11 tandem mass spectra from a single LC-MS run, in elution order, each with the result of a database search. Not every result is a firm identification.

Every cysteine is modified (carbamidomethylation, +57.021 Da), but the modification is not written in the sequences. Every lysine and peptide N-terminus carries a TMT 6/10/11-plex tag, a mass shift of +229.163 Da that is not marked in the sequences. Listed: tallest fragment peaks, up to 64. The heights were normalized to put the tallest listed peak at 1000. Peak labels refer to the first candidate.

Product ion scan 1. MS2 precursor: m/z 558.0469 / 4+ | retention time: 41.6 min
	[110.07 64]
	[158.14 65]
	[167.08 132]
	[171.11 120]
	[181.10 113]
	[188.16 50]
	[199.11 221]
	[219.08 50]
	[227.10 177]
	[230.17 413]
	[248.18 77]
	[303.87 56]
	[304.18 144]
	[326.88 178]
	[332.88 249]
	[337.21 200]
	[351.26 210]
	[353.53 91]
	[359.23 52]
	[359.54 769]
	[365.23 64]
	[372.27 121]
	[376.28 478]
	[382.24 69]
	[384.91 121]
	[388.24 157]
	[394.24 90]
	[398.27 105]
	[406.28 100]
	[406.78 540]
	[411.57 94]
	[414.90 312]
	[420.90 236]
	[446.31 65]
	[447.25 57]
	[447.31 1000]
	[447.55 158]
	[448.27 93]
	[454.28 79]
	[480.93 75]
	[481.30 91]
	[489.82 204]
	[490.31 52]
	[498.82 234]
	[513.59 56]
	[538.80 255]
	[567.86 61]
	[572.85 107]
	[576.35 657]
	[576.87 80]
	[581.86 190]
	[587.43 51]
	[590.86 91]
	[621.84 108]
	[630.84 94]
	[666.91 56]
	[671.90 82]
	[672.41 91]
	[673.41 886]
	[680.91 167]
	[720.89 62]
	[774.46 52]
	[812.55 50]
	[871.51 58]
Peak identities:
447.31	y2
673.41	y4
576.35	y3
406.78	b3-H3PO4^2
376.28	y1
230.17	cleaved tag
538.80	b5-H3PO4^2
199.11	int. PT
337.21	y4^2
227.10	int. PE
304.18	b3^3
372.27	b2^2
171.11	int. PT-CO
181.10	int. PT-H2O
630.84	b7-H3PO4^2
871.51	y6
447.25	b3-NH3^2
774.46	y5
587.43	b1
812.55	b3-H3PO4
Sequences that fit:
1. KRS[+79.9663]PS[+79.9663]PSPTPEAK (confidence 70%)
2. KRS[+79.9663]PSPS[+79.9663]PTPEAK (confidence 25%)
Positional isomers that this scan does not fully resolve.

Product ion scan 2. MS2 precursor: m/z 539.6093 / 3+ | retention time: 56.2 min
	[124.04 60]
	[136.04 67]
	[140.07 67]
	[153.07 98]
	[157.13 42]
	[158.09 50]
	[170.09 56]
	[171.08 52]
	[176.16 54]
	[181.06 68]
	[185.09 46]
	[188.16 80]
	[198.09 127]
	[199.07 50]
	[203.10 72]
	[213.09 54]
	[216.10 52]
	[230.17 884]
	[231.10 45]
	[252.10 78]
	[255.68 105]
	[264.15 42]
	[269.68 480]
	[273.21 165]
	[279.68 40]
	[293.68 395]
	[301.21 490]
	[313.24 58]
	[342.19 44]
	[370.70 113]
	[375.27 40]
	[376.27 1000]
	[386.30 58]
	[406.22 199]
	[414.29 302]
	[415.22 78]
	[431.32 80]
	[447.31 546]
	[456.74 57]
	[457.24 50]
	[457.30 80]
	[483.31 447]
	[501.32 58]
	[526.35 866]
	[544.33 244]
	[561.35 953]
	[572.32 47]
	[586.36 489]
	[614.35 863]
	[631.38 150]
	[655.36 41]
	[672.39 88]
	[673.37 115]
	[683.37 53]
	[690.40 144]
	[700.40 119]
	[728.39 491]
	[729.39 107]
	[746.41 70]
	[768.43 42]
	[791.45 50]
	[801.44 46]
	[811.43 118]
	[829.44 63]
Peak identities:
376.27	y1
561.35	y3
230.17	cleaved tag
614.35	b4-H3PO4
447.31	y2
728.39	b5-H3PO4
301.21	b1
483.31	b3-H3PO4
414.29	b2
544.33	y3-NH3
273.21	a1
690.40	y4
198.09	int. NT-H2O
673.37	y4-NH3
672.39	y4-H2O
203.10	int. TE-CO
829.44	b6-H3PO4
386.30	a2
213.09	int. TE-H2O
216.10	int. NT
791.45	y5
231.10	int. TE
Sequences that fit:
1. ALS[+79.9663]MNTENAK (confidence 99%)

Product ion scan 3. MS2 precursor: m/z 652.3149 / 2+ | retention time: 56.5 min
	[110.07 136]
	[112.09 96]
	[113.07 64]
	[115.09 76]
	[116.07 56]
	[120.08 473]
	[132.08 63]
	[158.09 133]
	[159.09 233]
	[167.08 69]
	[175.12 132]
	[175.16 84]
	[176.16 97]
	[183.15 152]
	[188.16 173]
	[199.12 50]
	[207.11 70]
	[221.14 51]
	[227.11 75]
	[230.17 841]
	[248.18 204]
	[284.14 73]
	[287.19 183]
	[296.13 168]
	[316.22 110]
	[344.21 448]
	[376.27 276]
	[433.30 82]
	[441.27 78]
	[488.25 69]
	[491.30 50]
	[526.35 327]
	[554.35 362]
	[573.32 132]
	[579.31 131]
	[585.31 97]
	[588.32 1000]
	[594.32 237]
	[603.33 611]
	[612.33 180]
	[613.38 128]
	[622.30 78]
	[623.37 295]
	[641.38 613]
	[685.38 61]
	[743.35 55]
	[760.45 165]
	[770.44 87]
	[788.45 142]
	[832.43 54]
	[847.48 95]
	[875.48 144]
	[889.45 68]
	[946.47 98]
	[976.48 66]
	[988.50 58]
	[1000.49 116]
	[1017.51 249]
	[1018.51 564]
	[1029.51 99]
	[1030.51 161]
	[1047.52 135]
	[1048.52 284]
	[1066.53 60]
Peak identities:
230.17	cleaved tag
641.38	b5
603.33	parent-H3PO4^2
120.08	immonium F
344.21	b2
554.35	b4
526.35	a4
623.37	b5-H2O
287.19	b1
760.45	a6
875.48	b7
788.45	b6
158.09	y1-NH3
175.12	y1
613.38	a5
316.22	a2
112.09	immonium R-NH3
847.48	a7
770.44	b6-H2O
441.27	b3
Sequences that fit:
1. GGPISFSSS[+79.9663]R (confidence 65%)
2. GGPISFSS[+79.9663]SR (confidence 30%)
Positional isomers that this scan does not fully resolve.

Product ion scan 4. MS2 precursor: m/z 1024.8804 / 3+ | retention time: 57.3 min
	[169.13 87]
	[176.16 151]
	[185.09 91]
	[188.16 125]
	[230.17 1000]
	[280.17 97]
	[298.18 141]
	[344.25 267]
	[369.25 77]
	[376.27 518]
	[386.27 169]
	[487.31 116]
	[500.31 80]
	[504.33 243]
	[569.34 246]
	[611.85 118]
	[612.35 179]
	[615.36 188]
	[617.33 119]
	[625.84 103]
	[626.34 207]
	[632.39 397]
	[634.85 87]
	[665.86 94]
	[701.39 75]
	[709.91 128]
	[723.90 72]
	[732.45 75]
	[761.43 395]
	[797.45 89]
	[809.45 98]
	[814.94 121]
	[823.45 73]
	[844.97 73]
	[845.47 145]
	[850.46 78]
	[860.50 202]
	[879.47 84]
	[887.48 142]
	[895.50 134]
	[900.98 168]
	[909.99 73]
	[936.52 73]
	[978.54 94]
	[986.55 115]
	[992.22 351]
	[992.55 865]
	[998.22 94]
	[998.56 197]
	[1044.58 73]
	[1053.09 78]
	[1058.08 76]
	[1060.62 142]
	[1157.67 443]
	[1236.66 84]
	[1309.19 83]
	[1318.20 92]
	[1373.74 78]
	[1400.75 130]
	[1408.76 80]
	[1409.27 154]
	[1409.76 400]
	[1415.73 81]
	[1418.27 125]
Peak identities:
230.17	cleaved tag
992.55	parent-H3PO4^3 M+1
376.27	y1
1157.67	y8
632.39	y3
761.43	y4
992.22	parent-H3PO4^3
569.34	b3-H3PO4
504.33	y2
860.50	y5
615.36	y3-NH3
386.27	b1
1060.62	y7
298.18	int. PSL
487.31	y2-NH3
625.84	b9-H3PO4^2
280.17	int. PSL-H2O
797.45	b5-H3PO4
500.31	b2
1058.08	b19-H3PO4^2
823.45	b14-H3PO4^2
723.90	b11-H3PO4^2
Sequences that fit:
1. RNS[+79.9663]VERPAEPVAGAATPSLVEQQK (confidence 90%)
2. RNSVERPAEPVAGAAT[+79.9663]PSLVEQQK (confidence 5%)
Positional isomers that this scan does not fully resolve.

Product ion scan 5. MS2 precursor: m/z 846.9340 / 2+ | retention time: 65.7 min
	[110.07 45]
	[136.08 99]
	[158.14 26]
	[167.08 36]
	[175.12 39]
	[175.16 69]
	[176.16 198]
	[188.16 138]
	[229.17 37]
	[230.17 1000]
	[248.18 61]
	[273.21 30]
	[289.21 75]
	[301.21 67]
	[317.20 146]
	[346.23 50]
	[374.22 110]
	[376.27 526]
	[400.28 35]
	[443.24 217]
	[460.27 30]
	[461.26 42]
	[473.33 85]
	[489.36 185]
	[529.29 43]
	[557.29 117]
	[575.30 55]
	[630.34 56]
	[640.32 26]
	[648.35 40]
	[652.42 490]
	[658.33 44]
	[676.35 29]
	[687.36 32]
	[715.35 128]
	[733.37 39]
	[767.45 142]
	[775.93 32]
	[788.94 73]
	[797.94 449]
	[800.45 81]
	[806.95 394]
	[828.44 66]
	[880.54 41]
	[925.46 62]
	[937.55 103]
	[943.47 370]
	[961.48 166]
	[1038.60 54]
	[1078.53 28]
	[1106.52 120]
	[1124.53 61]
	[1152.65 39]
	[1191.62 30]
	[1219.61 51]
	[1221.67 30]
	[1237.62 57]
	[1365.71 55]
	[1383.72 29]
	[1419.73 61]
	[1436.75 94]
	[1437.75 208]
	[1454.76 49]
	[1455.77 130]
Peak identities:
230.17	cleaved tag
376.27	y1
652.42	y3
797.94	parent-H3PO4^2
943.47	b8-H3PO4
443.24	b3-H2O
489.36	y2
317.20	b1
767.45	y4
715.35	b6-H3PO4
1106.52	b9-H3PO4
557.29	b4-H2O
374.22	b2
937.55	y6
136.08	immonium Y
289.21	a1
828.44	b7-H3PO4
575.30	b4
1219.61	b10-H3PO4
346.23	a2
658.33	b5-H3PO4
461.26	b3
880.54	y5
1221.67	y9-H3PO4
Sequences that fit:
1. SGSNT[+79.9663]GLDYIK (confidence 50%)
2. SGS[+79.9663]NTGLDYIK (confidence 45%)
Positional isomers that this scan does not fully resolve.

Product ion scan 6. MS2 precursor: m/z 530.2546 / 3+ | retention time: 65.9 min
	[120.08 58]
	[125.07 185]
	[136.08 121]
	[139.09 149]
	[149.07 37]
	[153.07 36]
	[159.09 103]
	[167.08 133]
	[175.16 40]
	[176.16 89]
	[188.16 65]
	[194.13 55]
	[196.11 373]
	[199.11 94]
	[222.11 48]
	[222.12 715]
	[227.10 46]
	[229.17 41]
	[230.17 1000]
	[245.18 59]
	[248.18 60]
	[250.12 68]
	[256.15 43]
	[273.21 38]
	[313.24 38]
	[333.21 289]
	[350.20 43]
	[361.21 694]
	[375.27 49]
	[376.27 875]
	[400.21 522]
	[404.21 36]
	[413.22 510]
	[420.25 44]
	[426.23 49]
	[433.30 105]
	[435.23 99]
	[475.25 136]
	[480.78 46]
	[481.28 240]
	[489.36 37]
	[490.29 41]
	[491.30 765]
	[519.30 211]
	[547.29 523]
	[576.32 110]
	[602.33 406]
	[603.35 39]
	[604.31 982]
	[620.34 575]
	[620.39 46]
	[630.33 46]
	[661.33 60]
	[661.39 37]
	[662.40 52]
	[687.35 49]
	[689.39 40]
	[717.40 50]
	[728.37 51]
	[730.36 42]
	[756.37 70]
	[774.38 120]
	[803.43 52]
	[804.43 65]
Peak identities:
230.17	cleaved tag
604.31	b3
376.27	y1
491.30	y2
361.21	b1
620.34	y3
547.29	b2
602.33	y3-H2O
333.21	a1
519.30	a2
774.38	b5-H3PO4
576.32	a3
159.09	immonium W
199.11	int. PE-CO
804.43	y5
717.40	y4
687.35	b4-H3PO4
227.10	int. PE
350.20	y4-H2O^2
Sequences that fit:
1. MWGT[+79.9663]SPEDK (confidence 50%)
2. MWGTS[+79.9663]PEDK (confidence 50%)
Positional isomers that this scan does not fully resolve.

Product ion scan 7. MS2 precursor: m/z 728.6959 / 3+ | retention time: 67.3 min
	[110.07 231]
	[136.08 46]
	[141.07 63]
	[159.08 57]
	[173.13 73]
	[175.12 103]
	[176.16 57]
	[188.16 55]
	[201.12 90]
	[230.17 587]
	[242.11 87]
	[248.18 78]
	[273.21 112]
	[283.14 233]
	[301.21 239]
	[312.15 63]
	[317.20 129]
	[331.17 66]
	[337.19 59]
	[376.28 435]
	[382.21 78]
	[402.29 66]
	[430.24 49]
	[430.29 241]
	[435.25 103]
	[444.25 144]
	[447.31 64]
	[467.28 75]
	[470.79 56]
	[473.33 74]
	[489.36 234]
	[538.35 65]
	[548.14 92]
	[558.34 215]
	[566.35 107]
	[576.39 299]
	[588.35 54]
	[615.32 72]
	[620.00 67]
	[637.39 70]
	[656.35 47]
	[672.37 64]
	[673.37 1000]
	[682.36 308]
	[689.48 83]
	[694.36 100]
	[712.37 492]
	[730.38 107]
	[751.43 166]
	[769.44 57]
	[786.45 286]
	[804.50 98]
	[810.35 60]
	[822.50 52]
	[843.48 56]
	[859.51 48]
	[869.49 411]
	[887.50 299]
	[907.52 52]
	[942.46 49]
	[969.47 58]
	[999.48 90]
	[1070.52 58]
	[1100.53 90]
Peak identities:
673.37	b4
230.17	cleaved tag
712.37	y7-H3PO4
869.49	b6-H2O
887.50	b6
786.45	b5
430.29	b2
283.14	int. PGQ
558.34	b3
317.20	b1
175.12	y1
201.12	int. TV
999.48	y10-H3PO4
1100.53	y11-H3PO4
382.21	int. PGQV
173.13	int. TV-CO
615.32	y6-H3PO4
331.17	y3-H3PO4
402.29	a2
141.07	int. TG-H2O
810.35	y7
159.08	int. TG
942.46	y9-H3PO4
430.24	y4-H3PO4
859.51	a6
656.35	b4-NH3
Sequences that fit:
1. SIQDLTVTGTEPGQVSS[+79.9663]R (confidence 50%)
2. SIQDLTVTGTEPGQVS[+79.9663]SR (confidence 50%)
Positional isomers that this scan does not fully resolve.

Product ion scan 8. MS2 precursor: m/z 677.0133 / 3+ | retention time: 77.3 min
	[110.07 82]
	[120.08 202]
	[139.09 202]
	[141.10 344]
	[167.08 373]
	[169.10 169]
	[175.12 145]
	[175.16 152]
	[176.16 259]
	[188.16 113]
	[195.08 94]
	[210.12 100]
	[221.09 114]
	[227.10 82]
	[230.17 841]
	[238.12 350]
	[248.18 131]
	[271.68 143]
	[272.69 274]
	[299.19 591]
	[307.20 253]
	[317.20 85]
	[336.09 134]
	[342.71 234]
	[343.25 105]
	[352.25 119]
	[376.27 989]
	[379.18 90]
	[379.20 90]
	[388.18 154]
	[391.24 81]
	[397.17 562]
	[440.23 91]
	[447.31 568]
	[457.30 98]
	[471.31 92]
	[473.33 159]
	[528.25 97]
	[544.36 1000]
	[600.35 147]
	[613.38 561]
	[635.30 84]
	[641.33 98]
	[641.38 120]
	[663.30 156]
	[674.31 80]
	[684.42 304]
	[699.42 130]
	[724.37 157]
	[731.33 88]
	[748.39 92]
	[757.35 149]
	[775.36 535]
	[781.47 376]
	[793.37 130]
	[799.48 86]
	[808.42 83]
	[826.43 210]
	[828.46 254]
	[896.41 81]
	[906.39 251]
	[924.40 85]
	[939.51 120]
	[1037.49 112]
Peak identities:
544.36	y3
376.27	y1
230.17	cleaved tag
447.31	y2
397.17	b1
613.38	y4-H3PO4
775.36	b5-H2O
781.47	y6-H3PO4
141.10	int. PA-CO
684.42	y5-H3PO4
272.69	y3^2
307.20	y4-H3PO4^2
906.39	b6-H2O
342.71	y5-H3PO4^2
826.43	b6-H3PO4
169.10	int. PA
336.09	int. PAS[+79.9663]
793.37	b5
939.51	b7-H3PO4
1037.49	b7
641.33	int. PPTTML
528.25	int. PPTTM
440.23	y6^2
924.40	b6
808.42	y13-NH3^2
391.24	y6-H3PO4^2
896.41	a6
674.31	b4-H2O
Sequences that fit:
1. S[+79.9663]PPTTMLLPAS[+79.9663]PAK (confidence 95%)

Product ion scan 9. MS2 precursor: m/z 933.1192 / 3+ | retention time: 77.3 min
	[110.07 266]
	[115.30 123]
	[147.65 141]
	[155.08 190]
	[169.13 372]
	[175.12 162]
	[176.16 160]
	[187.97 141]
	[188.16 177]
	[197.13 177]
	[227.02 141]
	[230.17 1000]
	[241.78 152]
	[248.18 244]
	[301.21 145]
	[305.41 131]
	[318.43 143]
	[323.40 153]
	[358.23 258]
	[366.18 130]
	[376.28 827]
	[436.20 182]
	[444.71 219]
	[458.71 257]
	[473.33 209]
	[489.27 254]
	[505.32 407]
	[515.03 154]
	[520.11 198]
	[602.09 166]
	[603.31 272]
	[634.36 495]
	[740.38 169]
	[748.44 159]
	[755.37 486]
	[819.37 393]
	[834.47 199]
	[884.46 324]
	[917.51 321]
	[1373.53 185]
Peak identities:
230.17	cleaved tag
376.28	y1
634.36	y3
505.32	y2
819.37	b5-H3PO4
917.51	y6-CH4SO
603.31	b3
358.23	b1
489.27	b2
834.47	y5
366.18	int. PPGN
Sequences that fit:
1. QMNM[+15.9949]S[+79.9663]PPPGNAGPVIM[+15.9949]SIEEK (confidence 90%)

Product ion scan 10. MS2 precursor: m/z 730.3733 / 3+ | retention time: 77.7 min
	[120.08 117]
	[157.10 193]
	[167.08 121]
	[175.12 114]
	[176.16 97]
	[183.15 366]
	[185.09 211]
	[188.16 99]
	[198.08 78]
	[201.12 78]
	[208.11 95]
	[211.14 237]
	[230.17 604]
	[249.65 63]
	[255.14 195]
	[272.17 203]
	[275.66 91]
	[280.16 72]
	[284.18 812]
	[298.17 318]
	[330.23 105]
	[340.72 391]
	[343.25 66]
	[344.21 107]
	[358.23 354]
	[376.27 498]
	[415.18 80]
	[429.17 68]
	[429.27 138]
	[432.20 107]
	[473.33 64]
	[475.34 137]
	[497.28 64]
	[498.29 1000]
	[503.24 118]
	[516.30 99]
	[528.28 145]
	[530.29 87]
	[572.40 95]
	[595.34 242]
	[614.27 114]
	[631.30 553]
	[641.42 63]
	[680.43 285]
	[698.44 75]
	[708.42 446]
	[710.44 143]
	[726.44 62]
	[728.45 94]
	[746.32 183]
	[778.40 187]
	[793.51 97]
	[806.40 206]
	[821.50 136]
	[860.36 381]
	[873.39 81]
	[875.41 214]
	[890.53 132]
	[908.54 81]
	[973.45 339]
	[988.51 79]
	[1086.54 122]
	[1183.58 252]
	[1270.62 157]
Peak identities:
498.29	b3-H3PO4
230.17	cleaved tag
631.30	y5
708.42	b5-H3PO4
860.36	y7
183.15	int. PL-CO
358.23	b1
973.45	y8
298.17	int. ISP
1183.58	y10
595.34	b4-H3PO4
211.14	int. PL
185.09	int. SP
806.40	b5
272.17	y2
255.14	y2-NH3
157.10	int. SP-CO
778.40	a5
746.32	y6
1270.62	y11
429.27	b2
821.50	b6-H3PO4
1086.54	y9
167.08	int. SP-H2O
503.24	y4
175.12	y1
614.27	y5-NH3
432.20	y3
330.23	a1
908.54	b7-H3PO4
415.18	y3-NH3
988.51	b7-H2O
201.12	int. IS
280.16	int. ISP-H2O
429.17	int. NDQA
Sequences that fit:
1. QAS[+79.9663]PLISPLLNDQACPR (confidence 99%)

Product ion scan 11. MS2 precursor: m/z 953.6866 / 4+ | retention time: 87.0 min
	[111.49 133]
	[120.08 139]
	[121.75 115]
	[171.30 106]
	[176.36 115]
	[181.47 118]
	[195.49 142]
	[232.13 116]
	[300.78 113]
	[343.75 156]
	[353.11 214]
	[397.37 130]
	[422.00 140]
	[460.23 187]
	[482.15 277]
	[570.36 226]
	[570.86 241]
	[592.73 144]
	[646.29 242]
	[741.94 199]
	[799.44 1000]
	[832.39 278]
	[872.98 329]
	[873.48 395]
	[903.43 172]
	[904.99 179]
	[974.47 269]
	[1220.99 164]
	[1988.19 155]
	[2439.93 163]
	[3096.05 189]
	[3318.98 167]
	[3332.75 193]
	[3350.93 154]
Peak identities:
799.44	b10^2
873.48	b11^2 M+1
872.98	b11^2
832.39	y10
974.47	y12
646.29	y8
570.86	b6^2 M+1
570.36	b6^2
741.94	b9^2
460.23	y6
903.43	y11
343.75	b2^2
120.08	immonium F
Sequences that fit:
1. KVPVQEIDDDFFPS[+79.9663]S[+79.9663]GEEAEAASVGEGGGGGR (confidence 90%)

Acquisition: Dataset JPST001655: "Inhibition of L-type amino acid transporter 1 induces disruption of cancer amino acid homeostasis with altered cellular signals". Sample origin: Homo sapiens. Phosphoproteomics of three human biliary tract cancer cell lines treated briefly with the LAT1 inhibitor JPH203 versus untreated controls. Cells were treated for 15 or 30 minutes to find immediate phosphorylation signaling changes. The sample: material: biliary tract cancer cells; strain: KKU-100; time: 30 min; extract: Fe(III)-IMAC phosphopeptide enrichment. The peptides result from digestion with trypsin. Mass spectrometer: Q Exactive.